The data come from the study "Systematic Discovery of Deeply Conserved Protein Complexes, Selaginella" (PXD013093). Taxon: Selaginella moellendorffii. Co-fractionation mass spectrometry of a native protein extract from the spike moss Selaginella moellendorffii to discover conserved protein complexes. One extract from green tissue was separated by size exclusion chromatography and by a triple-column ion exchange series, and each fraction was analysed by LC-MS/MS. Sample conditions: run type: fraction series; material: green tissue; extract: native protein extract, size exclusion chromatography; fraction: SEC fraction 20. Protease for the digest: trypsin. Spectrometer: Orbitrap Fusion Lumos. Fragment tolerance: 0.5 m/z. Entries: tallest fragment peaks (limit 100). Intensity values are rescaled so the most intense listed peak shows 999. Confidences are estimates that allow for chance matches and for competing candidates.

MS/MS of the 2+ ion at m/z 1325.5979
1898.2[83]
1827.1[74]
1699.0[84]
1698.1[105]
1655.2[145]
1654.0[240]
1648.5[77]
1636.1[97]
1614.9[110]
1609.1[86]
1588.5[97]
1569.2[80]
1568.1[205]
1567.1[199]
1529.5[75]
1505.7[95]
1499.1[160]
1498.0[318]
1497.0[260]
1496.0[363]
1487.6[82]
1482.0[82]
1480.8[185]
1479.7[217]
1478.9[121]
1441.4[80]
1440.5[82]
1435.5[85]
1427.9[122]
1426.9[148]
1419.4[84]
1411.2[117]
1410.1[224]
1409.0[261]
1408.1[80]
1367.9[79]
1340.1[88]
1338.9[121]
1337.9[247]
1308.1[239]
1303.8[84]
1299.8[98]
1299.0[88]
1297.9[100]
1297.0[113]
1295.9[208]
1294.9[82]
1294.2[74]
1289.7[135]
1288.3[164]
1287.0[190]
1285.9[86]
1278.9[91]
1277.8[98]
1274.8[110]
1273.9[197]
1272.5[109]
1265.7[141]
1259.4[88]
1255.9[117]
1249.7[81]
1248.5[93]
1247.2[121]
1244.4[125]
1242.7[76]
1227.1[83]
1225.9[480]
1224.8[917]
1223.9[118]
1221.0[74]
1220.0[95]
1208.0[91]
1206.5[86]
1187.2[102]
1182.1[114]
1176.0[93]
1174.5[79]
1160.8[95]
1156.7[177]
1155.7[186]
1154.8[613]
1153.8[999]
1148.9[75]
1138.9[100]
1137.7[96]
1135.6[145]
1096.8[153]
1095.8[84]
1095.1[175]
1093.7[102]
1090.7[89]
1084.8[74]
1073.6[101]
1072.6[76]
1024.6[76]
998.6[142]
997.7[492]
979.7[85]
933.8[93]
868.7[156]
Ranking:
#1 FLSEFEAEMASALAGVEAEM(ox)ESGTK	secure, 99%
Modified residues: oxidation on M20; Elemental formula: C113H176N26O43S2; Monoisotopic mass: 2649.1826 Da; Precursor mass error: -0.5 ppm; Share of listed intensity explained: 55%; Bonds covered: 12 of 24; Observed mass: 2649.181 Da; Stretches of unproven order: F1-E6, A18-K25
Peak labels:
* 868.7 = y8
* 979.7 = y9-H2O
* 997.7 = y9
* 998.6 = y9 13C
* 1084.8 = b9
* 1096.8 = y10
* 1137.7 = b10-H2O
* 1153.8 = y11
* 1154.8 = y11 13C
* 1155.7 = b10
* 1224.8 = y12
* 1225.9 = y12 13C
* 1242.7 = b11
* 1295.9 = b12-H2O
* 1297.0 = b12-H2O 13C
* 1337.9 = y13
* 1338.9 = y13 13C
* 1409.0 = y14
* 1410.1 = y14 13C
* 1426.9 = b13
* 1427.9 = b13 13C
* 1478.9 = y15-NH3
* 1496.0 = y15
* 1497.0 = y15 13C
* 1498.0 = b14
* 1499.1 = b14 13C
* 1567.1 = y16
* 1568.1 = y16 13C
* 1636.1 = b16-H2O
* 1654.0 = b16
* 1655.2 = b16 13C
* 1698.1 = y17
* 1699.0 = y17 13C
* 1827.1 = y18
* 1898.2 = y19